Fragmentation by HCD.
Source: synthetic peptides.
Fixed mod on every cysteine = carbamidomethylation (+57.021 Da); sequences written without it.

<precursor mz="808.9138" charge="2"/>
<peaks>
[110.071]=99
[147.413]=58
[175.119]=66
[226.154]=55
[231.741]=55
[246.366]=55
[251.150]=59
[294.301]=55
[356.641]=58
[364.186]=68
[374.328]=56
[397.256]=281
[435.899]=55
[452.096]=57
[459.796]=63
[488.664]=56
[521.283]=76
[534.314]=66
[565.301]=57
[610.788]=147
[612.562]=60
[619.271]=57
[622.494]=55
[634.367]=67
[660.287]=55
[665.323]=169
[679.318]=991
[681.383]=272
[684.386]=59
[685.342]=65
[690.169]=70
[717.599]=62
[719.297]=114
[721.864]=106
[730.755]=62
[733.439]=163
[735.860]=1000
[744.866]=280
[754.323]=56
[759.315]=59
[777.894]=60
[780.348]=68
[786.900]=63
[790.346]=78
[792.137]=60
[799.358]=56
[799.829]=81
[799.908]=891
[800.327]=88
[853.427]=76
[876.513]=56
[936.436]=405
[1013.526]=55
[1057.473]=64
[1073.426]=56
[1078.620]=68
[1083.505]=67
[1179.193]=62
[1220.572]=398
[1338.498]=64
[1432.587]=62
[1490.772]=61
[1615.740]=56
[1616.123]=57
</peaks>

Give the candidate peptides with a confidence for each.
RYTLTEGDFHHLK 99%

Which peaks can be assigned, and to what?
110.071 Imm-H; 251.150 HL internal; 397.256 y3; 534.314 y4; 610.788 b10 2+; 679.318 b11 2+; 681.383 y5; 735.860 b12 2+; 799.908 precursor-H2O 2+; 853.427 y7; 936.436 b8; 1083.505 b9; 1220.572 b10

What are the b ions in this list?
b8, b9, b10, b11 and b12.

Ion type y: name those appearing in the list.
y3, y4, y5 and y7.

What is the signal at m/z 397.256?
It is y3 at m/z 397.256: the last 3 residues (HLK), charge 1+.